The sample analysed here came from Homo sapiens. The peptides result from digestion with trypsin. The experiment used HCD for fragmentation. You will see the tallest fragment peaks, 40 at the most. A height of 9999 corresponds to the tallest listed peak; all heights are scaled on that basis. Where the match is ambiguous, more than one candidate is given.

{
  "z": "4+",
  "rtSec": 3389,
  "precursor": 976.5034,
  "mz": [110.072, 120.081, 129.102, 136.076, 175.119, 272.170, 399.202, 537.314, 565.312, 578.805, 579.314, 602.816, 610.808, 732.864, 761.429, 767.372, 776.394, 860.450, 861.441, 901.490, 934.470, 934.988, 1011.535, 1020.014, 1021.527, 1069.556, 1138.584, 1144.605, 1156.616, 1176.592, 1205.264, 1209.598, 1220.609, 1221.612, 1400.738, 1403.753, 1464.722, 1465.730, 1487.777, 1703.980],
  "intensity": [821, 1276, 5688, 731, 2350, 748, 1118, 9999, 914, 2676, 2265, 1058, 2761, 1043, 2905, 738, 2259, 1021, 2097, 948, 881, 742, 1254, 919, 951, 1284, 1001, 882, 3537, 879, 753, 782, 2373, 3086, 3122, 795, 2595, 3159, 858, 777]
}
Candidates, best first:
  GGKPQFGLGELSAHATPAFTAVLTSPFPASGM(ox)PVKFDR [0.60]
Measured neutral mass: 3901.984 Da
Peaks accounted for: 1156.616 [y11-CH4SO], 1465.730 [y13 isotope], 1400.738 [y13-CH4SO], 1221.612 [y11 isotope], 761.429 [y6], 610.808 [y11²⁺], 578.805 [y11-CH4SO²⁺], 1464.722 [y13], 1220.609 [y11], 175.119 [y1], 776.394 [b16²⁺], 1069.556 [b22²⁺], 120.081 [immonium F], 732.864 [y13²⁺], 860.450 [b18²⁺], 901.490 [y8-CH4SO], 1020.014 [b21²⁺], 565.312 [y4], 1144.605 [y22-CH4SO²⁺], 1176.592 [y22²⁺], 110.072 [immonium H], 767.372 [y14-H2O²⁺]